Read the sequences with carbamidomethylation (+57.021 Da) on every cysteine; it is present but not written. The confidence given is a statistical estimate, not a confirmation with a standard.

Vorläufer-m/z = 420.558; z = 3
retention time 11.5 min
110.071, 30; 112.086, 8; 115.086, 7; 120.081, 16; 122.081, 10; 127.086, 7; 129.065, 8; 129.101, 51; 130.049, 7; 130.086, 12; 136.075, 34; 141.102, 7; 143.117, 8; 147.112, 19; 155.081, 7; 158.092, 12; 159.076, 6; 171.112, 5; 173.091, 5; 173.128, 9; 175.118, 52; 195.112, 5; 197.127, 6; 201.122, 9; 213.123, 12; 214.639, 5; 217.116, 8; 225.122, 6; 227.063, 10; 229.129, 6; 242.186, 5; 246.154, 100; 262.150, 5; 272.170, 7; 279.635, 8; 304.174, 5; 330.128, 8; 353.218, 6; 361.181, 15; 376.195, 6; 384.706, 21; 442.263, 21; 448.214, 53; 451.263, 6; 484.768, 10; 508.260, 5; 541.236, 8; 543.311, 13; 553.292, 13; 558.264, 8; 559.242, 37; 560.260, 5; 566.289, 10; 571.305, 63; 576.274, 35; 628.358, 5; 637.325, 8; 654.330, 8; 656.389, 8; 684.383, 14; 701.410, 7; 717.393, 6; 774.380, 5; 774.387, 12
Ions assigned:
175.118 y1 +R
246.154 y2 +A
361.181 y3 +D
448.214 y4 +S
576.274 y5 +Q
566.289 y10^2
242.186 b2 +KL
442.263 b4 +EA
571.305 b5 +E
684.383 b6 +L
158.092 y1-NH3
229.129 y2-NH3
558.264 y5-H2O
559.242 y5-NH3
279.635 y5-H2O^2
353.218 b3-H2O
213.123 b4-NH3^2
553.292 b5-H2O
543.311 a5
330.128 internal EAE
112.086 immonium R-NH3
Putative peptide: KLEAELQSDAR
Est. probability: 0.99
PTMs: none
Formula: C52H90N16O20
Calculated monoisotopic mass: 1258.6517 Da
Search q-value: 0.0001
Protein match: N-myc-interactor (Nmi, O35309)
Protein's organism: Mus musculus
Measured neutral mass: 1258.652 Da
Order not fixed by the main ion series: E3-A4

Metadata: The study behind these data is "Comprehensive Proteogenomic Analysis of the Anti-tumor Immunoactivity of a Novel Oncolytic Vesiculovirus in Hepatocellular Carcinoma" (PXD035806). Taxonomy: Mus musculus. Conditions of this sample: extract: FFPE tissue, SDS lysis, FASP trypsin digestion. Digestion: trypsin. Instrument used: Orbitrap Exploris 480.